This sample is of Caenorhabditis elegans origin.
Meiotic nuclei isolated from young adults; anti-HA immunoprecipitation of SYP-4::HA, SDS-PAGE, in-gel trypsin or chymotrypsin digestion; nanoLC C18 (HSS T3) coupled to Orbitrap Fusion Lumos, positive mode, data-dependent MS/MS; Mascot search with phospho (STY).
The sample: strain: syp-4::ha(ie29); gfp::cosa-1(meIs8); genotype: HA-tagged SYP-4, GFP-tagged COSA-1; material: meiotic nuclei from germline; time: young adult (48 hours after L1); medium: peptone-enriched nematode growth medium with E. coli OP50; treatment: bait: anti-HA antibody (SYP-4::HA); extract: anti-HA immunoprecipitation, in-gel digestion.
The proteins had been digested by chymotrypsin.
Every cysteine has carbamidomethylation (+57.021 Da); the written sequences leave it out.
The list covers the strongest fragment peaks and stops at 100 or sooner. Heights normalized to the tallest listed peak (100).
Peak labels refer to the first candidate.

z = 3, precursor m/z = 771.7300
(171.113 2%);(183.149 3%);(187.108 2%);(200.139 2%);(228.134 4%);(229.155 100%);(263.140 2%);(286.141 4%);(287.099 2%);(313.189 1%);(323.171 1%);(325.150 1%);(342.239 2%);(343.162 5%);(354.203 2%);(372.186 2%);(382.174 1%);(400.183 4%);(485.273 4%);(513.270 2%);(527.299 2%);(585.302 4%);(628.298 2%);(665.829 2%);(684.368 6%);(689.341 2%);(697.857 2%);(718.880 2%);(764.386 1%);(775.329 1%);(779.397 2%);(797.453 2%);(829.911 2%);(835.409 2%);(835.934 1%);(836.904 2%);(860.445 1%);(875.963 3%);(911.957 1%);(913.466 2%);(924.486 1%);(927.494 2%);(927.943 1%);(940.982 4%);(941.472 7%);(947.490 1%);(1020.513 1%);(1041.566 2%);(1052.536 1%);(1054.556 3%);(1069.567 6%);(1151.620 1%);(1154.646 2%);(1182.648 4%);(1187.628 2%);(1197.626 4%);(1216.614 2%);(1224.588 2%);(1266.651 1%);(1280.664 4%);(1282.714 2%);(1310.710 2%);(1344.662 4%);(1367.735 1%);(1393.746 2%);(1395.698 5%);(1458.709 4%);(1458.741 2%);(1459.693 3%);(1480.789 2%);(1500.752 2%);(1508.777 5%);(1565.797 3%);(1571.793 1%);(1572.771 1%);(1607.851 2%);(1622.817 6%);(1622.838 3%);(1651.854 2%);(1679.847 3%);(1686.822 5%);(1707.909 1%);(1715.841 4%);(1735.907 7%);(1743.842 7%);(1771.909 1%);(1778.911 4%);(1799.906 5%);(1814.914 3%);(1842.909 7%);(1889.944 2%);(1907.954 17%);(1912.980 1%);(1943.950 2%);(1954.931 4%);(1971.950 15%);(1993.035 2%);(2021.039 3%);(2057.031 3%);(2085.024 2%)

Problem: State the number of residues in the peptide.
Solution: 21 amino acid residues.

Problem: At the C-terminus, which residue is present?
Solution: L/I = leucine or isoleucine.

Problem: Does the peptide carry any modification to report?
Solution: Yes (oxidation on M8).

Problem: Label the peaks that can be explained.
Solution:
- y2+, 229.155
- b18-CH4SO+, 1907.954
- b18+, 1971.950
- b16+, 1743.842
- b17+, 1842.909
- b4+, 343.162
- b5+, 400.183
- a16+, 1715.841
- b17-CH4SO+, 1778.911
- a6+, 485.273
- b18-NH3+, 1954.931
- b3+, 286.141
- int IGG, 228.134
- b19-CH4SO+, 2021.039
- a19+, 2057.031
- b16-CH4SO+, 1679.847
- a17+, 1814.914
- a18+, 1943.950
- b6+, 513.270
- y3+, 342.239
- y10+, 1154.646
- b19+, 2085.024
- y11+, 1282.714
- a5+, 372.186
- b15++, 836.904
- int IG, 171.113
- b7+, 628.298
- b12-CH4SO+, 1224.588
- b4-H2O+, 325.150
- b5-H2O+, 382.174
- b8+, 775.329

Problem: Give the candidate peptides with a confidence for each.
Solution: {"GDIGGLDM[Oxidation]QKQEVREAVELPL": "99%"}